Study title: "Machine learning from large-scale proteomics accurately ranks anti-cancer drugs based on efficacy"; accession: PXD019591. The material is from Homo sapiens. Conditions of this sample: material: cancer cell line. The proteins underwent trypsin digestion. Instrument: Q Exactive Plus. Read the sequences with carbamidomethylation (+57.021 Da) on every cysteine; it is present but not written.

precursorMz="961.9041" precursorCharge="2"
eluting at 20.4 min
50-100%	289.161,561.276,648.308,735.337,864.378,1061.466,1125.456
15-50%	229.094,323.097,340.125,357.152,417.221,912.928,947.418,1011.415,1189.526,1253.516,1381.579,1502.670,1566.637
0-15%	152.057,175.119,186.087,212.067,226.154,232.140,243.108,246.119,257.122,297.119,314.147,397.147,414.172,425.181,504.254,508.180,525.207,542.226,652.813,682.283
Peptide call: NNQGQQQNM(+15.99)ESSGSQGGR
Reliability: very high, 99%
PTMs: oxidation on M9
Molecular formula: C70H115N29O33S
Calculated monoisotopic mass: 1921.7933 Da
Mass error: +0.2 ppm
Explained intensity: 83%
Bonds covered: 16 of 17
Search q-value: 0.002
Termini: one end was not made by the enzyme
Peak identities: y1 175.119, y2 232.140, y3 289.161, y4 417.221, y5 504.254, y6 561.276, y7 648.308, y8 735.337, y9 864.378, y10 1011.415, y11 1125.456, y12 1253.516, y13 1381.579, y15 1566.637, b2 229.094, b3 357.152, b4 414.172, b5 542.226, y10-64 947.418, y11-64 1061.466, y13-18^2 682.283, b2-17 212.067, b3-17 340.125, b4-17 397.147, b5-17 525.207, QG internal 186.087, NQ internal 243.108, QQ internal 257.122, QGQ internal 314.147